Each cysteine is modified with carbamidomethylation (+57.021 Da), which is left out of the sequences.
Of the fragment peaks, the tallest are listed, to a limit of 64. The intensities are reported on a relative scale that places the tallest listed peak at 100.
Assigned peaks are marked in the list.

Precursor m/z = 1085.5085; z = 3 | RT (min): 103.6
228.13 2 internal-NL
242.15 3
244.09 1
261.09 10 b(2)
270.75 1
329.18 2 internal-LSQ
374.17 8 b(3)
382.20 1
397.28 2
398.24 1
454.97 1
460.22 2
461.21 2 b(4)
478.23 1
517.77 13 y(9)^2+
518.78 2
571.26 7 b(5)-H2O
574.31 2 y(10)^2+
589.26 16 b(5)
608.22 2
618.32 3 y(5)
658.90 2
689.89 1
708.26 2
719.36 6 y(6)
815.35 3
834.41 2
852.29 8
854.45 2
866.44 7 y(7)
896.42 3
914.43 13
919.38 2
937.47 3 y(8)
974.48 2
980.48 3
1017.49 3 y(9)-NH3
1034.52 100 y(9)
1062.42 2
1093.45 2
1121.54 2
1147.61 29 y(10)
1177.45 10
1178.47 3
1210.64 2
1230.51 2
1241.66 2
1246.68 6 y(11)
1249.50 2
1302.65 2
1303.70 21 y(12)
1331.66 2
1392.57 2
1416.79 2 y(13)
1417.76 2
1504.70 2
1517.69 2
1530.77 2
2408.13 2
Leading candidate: MELSQP(+15.99)EVSEDFEEDGLGVLPAFTSNLER
Estimated probability: 90%
Mods: oxidation on P6; Elemental formula: C140H216N34O53S; Monoisotopic mass: 3253.4973 Da; Precursor mass error: +2.0 ppm; Intensity explained: 70%; Bonds covered: 13 of 28; Protein: Protein mono-ADP-ribosyltransferase PARP4 (PARP4, Q9UKK3); Taxon: Homo sapiens; Observed mass: 3253.504 Da

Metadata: The analysed material came from Homo sapiens. Sample conditions: material: lung tissue; clinical group: lung adenocarcinoma tumor; method: nanoLC-MS/MS, Q Exactive Plus, data-dependent, label-free. The proteins underwent trypsin digestion. Fragmented by HCD.